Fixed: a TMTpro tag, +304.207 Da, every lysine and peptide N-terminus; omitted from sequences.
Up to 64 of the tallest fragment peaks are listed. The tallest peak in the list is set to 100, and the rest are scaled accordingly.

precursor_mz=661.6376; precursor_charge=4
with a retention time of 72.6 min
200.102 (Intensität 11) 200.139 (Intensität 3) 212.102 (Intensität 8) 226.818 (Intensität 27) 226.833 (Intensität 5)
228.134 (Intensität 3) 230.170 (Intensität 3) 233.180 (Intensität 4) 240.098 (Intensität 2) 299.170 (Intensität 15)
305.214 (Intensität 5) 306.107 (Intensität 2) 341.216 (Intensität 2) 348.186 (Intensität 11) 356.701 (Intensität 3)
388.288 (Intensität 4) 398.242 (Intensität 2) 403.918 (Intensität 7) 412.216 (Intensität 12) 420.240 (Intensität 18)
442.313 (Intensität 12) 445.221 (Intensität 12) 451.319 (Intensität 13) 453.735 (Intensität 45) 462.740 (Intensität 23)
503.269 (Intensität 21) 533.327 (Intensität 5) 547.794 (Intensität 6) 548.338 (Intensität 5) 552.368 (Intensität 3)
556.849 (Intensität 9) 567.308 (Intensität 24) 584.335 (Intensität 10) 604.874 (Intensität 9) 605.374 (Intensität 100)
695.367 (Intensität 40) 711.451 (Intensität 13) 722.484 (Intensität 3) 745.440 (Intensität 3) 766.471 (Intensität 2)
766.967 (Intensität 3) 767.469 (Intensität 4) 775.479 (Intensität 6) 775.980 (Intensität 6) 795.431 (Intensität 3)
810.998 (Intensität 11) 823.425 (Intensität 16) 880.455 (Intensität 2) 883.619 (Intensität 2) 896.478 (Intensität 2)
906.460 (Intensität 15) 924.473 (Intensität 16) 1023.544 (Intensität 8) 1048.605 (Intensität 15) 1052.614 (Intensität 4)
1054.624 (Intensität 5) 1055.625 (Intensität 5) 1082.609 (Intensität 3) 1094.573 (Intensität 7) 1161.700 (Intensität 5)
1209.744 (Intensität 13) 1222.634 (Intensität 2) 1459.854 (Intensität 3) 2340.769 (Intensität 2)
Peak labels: 451.319 -> y1 +K | 883.619 -> y2 +K | 442.313 -> y2++ | 556.849 -> y4++ +ND | 1209.744 -> y5 +P | 605.374 -> y5++ | 403.918 -> y5+++ | 711.451 -> y7++ +VL | 775.479 -> y8++ +Q | 810.998 -> y9++ +A | 420.240 -> b1 +D | 567.308 -> b2 +F | 695.367 -> b3 +Q | 823.425 -> b4 +Q | 924.473 -> b5 +T | 1023.544 -> b6 +V | 1094.573 -> b7 +A | 1222.634 -> b8 +Q | 548.338 -> y4-NH3++ | 766.471 -> y8-H2O++ | 766.967 -> y8-NH3++ | 906.460 -> b5-H2O | 795.431 -> a4 | 896.478 -> a5 | 200.102 -> AQ internal | 200.139 -> QV-CO internal | 212.102 -> PN internal | 228.134 -> QV internal | 299.170 -> VAQ internal | 341.216 -> QVL internal | 305.214 -> intact tag | 767.469 -> y8-NH3++ 13C | 775.980 -> y8++ 13C
Proposed peptide: DFQQTVAQVLPNDKK
Conf.: firm
Mods: only the fixed ones
Formula: C100[13C]21H198N24[15N]6O34
Calculated mass: 2642.5213 Da
Precursor mass error: -0.0 ppm
Share of listed intensity explained: 61%
Bonds covered: 12 of 14
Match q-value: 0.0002
Source protein: Outer membrane lipoprotein BamD-like domain-containing protein (Bd2102, Q6MLB2)
Protein positions: 63-77
Organism: Bdellovibrio bacteriovorus
Measured neutral mass: 2642.521 Da

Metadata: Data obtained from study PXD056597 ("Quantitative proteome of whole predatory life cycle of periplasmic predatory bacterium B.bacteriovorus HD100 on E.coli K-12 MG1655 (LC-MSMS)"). The material is from Bdellovibrio bacteriovorus HD100. Recorded for this sample: strain: HD100 and K-12 MG1655; material: cell pellet; genotype: wild type; medium: Ca/HEPES buffer. Digestion protease: trypsin. Acquisition was done on Orbitrap Fusion Lumos.